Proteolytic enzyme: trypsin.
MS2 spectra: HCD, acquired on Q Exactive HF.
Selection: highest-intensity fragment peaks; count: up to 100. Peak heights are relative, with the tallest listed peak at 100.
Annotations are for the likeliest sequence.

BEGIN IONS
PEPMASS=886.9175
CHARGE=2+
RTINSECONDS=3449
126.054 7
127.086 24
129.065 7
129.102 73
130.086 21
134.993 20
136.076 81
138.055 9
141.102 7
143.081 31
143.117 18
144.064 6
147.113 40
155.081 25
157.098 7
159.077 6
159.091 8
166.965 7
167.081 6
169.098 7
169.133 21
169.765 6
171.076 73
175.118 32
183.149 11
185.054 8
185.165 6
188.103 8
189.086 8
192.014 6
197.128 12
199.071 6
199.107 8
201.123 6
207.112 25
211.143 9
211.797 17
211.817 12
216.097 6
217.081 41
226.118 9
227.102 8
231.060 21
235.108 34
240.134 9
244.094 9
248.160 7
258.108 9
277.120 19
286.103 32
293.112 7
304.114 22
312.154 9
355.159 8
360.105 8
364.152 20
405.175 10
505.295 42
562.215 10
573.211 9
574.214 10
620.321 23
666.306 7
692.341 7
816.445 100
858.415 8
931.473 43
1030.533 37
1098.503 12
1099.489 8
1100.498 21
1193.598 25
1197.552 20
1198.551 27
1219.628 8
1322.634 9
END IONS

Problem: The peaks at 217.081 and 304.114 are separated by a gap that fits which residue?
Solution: The residue mass of serine (S) is 87.032, which matches the gap of 87.033.

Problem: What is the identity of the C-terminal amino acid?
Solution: Lysine, written K.

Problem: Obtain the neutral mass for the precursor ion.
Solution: The neutral mass is 1771.820 Da, from (m/z − 1.00728) × 2.

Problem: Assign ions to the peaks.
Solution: 147.113 = y1 | 248.160 = y2 | 505.295 = y5 | 620.321 = y6 | 816.445 = y8 | 931.473 = y9 | 1030.533 = y10 | 1193.598 = y11 | 1322.634 = y12 | 217.081 = b2 | 304.114 = b3 | 129.102 = y1-H2O | 130.086 = y1-NH3 | 199.071 = b2-H2O | 286.103 = b3-H2O | 562.215 = b5-H2O | 189.086 = a2 | 312.154 = VDP internal | 136.076 = immonium Y

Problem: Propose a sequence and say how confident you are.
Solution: TDSFEYVDPVDGTVTK (0.99)

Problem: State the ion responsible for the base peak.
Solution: m/z 816.445 is identified as y8, representing the last 8 residues (PVDGTVTK), charge 1+.